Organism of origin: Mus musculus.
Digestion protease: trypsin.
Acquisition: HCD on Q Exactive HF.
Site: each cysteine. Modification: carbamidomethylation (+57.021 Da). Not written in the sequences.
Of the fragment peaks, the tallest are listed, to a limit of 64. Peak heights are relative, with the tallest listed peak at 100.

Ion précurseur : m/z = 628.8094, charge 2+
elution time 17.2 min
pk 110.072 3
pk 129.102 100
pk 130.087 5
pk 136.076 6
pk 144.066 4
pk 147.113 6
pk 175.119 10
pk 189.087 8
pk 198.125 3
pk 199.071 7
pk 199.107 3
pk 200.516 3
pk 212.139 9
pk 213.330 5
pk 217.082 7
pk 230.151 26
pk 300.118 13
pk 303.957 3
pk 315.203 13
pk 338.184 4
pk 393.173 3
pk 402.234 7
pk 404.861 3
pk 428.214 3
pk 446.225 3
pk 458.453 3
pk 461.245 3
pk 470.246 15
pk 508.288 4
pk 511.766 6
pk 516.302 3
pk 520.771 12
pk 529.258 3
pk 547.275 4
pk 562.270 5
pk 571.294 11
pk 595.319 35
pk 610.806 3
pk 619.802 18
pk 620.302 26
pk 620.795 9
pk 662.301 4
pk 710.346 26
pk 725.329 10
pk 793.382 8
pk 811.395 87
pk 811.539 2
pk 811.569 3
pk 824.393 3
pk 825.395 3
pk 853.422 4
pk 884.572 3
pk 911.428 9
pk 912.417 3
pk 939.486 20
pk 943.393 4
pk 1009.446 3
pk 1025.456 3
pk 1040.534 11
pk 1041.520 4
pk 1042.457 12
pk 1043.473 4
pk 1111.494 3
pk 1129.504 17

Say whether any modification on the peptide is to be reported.
Negative.

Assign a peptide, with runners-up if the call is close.
DTTKTDSGLYR
Reliability: almost certain, 99%

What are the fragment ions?
136.076	Imm-Y
175.119	y1
189.087	a2
199.071	b2-H2O
212.139	internal TK-H2O
217.082	b2
230.151	internal TK
300.118	b3-H2O
338.184	y2
428.214	b4-H2O
446.225	b4
461.245	y8-H2O^2+
470.246	y8^2+
508.288	y4
511.766	y9-H2O^2+
520.771	y9^2+
529.258	b5-H2O
547.275	b5
571.294	y10^2+
595.319	y5
619.802	prec-H2O^2+
620.302	prec-NH3^2+
662.301	b6
710.346	y6
793.382	y7-H2O
811.395	y7
939.486	y8
1040.534	y9
Another precursor seems to contribute: KSMSVYCSPAK, 2+, precursor 629.30. Ions: y1 147.113, y3 315.203, y4 402.234, y6 725.329, y7 824.393, y8 911.428, b10 1111.494, y10 1129.504